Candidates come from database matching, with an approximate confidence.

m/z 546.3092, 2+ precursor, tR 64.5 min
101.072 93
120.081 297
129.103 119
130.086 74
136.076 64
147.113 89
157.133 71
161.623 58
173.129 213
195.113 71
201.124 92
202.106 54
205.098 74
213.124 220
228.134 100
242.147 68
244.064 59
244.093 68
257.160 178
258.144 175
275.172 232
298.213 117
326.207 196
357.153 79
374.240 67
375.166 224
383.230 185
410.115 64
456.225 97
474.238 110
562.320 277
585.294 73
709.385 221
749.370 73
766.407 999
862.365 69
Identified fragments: 147.11 y1, 275.17 y2, 374.24 y3, 562.32 y5, 709.39 y6, 766.41 y7, 213.12 b2, 326.21 b3, 383.23 b4, 129.10 y1-H2O, 130.09 y1-NH3, 257.16 y2-H2O, 258.14 y2-NH3, 195.11 b2-H2O, 298.21 a3, 173.13 internal TV-CO, 201.12 internal TV, 205.10 internal GF, 228.13 internal VQ, 101.07 Imm-Q, 120.08 Imm-F
Interpretation: (fo)-LAIGFSTVQK, 0.90
Modifications: formylation on the N-terminus; Elemental formula: C50H82N12O15; Calculated mass: 1090.6023 Da; Error: +1.5 ppm; Matched intensity: 77%; Bond coverage: 7 of 9; Measured neutral mass: 1090.604 Da

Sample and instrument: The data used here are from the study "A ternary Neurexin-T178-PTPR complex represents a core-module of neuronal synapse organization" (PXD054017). Organisms in this study: Mus musculus and Rattus norvegicus. Protease used: trypsin.